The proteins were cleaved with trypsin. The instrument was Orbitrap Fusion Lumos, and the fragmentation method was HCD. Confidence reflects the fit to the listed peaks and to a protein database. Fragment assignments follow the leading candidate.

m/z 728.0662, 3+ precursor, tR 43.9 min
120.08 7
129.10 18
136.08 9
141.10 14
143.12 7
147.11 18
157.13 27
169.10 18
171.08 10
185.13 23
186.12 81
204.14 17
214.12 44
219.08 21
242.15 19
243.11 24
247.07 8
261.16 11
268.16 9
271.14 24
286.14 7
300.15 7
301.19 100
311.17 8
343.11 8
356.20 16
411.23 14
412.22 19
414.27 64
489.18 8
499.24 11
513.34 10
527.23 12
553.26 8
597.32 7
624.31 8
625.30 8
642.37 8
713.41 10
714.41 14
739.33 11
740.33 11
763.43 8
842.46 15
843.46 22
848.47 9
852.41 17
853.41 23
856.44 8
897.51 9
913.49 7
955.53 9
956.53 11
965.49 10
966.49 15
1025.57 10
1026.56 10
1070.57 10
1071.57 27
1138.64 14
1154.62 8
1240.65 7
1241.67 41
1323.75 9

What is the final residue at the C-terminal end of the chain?
Lysine, symbol K.

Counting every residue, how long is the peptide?
A total of 20 residues.

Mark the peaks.
129.10: y1-H2O
147.11: y1
157.13: a2
185.13: b2
186.12: y2-H2O
204.14: y2
242.15: b3
243.11: AGN internal
301.19: y3
356.20: b4
411.23: y4-H2O
412.22: y4-NH3
527.23: b6-NH3
763.43: y13++
848.47: y15++
897.51: y8
1025.57: y9
1026.56: y9 isotope
1138.64: y10
1323.75: y11

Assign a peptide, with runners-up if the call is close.
IAGNMGLAMK(cam)LQNLQLQPGK - 0.85

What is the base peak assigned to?
m/z 301.19 is due to y3, that is, the last 3 residues (PGK), charge 1+.

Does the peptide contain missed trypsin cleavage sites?
No, none.